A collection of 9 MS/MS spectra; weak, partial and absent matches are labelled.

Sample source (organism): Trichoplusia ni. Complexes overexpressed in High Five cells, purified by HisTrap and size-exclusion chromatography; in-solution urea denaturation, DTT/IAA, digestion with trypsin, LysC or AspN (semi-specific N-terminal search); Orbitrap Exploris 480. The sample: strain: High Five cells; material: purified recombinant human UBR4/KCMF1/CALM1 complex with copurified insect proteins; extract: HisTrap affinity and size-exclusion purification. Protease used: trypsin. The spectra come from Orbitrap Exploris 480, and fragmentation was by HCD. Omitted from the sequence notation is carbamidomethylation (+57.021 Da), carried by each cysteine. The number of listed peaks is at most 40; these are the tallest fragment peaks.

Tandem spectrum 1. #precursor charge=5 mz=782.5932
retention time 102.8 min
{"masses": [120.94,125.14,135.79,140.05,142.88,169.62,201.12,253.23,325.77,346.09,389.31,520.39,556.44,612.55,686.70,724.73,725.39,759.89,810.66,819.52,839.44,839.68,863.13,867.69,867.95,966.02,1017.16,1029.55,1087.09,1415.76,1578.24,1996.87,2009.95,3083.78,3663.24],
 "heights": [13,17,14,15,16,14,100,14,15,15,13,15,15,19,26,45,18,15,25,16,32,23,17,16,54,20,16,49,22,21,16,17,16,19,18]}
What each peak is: -
Ranked matches: not identified
Observed mass: 3907.930 Da

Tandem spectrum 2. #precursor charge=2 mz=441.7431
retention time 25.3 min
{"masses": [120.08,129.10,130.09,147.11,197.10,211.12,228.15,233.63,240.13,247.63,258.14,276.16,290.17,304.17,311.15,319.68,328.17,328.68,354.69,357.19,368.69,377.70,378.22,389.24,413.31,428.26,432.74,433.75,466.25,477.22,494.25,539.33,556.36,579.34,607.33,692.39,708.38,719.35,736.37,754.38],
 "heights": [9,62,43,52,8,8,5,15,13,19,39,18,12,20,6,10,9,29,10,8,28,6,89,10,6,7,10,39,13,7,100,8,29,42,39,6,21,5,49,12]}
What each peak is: 129.10 = y1-H2O | 130.09 = y1-NH3 | 147.11 = y1 | 211.12 = b2-NH3 | 228.15 = b2 | 247.63 = b4²⁺ | 258.14 = y2-H2O | 276.16 = y2 | 304.17 = b5²⁺ | 328.17 = y5²⁺ | 357.19 = b3 | 368.69 = b6²⁺ | 389.24 = y3 | 432.74 = p-H2O²⁺ | 466.25 = a4 | 477.22 = b4-NH3 | 494.25 = b4 | 579.34 = a5 | 607.33 = b5 | 708.38 = a6 | 719.35 = b6-NH3 | 736.37 = b6
Ranked matches: {"AREHLEK": "low, 60%"}
Observed mass: 881.472 Da

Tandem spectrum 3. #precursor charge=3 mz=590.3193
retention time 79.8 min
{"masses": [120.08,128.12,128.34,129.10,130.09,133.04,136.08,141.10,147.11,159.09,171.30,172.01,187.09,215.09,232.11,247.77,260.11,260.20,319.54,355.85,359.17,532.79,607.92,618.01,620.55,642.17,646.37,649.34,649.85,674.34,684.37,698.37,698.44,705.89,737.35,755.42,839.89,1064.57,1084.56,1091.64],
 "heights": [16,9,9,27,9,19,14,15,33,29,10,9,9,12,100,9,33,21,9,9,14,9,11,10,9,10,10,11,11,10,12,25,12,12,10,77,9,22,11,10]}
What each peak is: 129.10 = y1-H2O | 130.09 = y1-NH3 | 133.04 = a1 | 147.11 = y1 | 159.09 = immonium W | 232.11 = a2 | 260.11 = b2 | 260.20 = y2 | 359.17 = b3 | 532.79 = b10²⁺ | 649.34 = y11²⁺ | 649.85 = y11²⁺ isotope | 705.89 = y12²⁺ | 755.42 = y13²⁺ | 1064.57 = b10 | 1084.56 = y9
Ranked matches: {"CVVIGRPAPNMQWLK": "fairly high, 95%"}
Modified residues: only the fixed ones; Elemental formula: C79H129N23O19S2; Explained intensity: 62%; Species: Trichoplusia ni; Observed mass: 1767.936 Da

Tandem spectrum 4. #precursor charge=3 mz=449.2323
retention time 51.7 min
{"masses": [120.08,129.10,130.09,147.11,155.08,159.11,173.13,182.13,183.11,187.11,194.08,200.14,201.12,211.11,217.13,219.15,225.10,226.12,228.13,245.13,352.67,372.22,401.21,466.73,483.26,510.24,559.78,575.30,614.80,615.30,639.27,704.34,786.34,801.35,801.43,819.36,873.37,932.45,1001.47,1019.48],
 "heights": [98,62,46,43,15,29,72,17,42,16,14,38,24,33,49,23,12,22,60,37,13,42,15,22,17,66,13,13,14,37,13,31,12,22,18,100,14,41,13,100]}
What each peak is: -
Ranked matches: unassigned
Observed mass: 1344.675 Da

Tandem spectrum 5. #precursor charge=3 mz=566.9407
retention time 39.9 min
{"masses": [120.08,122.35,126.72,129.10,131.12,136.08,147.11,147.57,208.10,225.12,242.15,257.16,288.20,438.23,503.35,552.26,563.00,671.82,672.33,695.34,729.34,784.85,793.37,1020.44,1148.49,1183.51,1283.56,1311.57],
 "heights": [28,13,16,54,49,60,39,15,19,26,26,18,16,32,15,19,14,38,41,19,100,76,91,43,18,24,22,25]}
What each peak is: 120.08 = immonium F | 129.10 = y1-H2O | 136.08 = immonium Y | 147.11 = y1 | 225.12 = b2-NH3 | 242.15 = b2 | 257.16 = y2-H2O | 438.23 = y3 | 671.82 = y10²⁺ | 672.33 = y10²⁺ isotope | 695.34 = y5 | 729.34 = y11²⁺ | 784.85 = y12-NH3²⁺ | 793.37 = y12²⁺
Ranked matches: {"LQDERSQFQEYQK": "high, 98%"}
Modified residues: none; Elemental formula: C73H111N21O26; Explained intensity: 68%; Species: Trichoplusia ni; Observed mass: 1697.800 Da

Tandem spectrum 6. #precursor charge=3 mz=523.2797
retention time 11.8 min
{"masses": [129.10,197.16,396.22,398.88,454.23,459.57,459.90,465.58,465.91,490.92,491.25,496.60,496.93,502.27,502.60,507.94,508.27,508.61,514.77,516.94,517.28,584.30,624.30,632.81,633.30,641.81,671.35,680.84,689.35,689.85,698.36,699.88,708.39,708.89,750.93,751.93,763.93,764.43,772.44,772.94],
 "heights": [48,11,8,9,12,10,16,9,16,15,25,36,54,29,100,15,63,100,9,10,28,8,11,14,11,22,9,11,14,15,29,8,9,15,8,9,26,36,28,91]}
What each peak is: -
Ranked matches: unassigned
Observed mass: 1566.817 Da

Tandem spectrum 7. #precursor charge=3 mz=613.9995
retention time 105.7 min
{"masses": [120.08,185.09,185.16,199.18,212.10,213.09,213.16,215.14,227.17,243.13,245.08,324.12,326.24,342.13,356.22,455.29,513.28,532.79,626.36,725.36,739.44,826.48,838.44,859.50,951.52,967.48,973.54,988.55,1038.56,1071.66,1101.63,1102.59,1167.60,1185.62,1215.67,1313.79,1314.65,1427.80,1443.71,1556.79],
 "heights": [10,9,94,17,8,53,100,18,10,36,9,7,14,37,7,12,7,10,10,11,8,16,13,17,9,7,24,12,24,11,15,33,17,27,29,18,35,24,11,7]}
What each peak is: -
Ranked matches: no peptide assigned
Observed mass: 1838.977 Da

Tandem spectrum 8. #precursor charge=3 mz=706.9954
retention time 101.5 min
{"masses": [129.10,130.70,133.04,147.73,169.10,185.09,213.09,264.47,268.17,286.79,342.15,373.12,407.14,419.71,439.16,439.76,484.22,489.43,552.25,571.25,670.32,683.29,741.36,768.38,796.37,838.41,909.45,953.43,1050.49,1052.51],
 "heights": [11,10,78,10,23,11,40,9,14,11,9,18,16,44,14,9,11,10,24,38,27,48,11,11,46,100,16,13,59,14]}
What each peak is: -
Ranked matches: none found
Observed mass: 2117.964 Da

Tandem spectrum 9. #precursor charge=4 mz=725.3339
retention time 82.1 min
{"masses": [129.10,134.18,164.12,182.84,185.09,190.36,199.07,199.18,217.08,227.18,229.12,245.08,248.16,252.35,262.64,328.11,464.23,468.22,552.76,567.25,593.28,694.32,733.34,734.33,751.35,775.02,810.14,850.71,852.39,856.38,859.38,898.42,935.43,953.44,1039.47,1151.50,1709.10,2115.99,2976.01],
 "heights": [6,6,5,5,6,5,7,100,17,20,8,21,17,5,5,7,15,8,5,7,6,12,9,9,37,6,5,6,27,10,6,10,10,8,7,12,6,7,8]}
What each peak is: -
Ranked matches: no reliable match
Observed mass: 2897.306 Da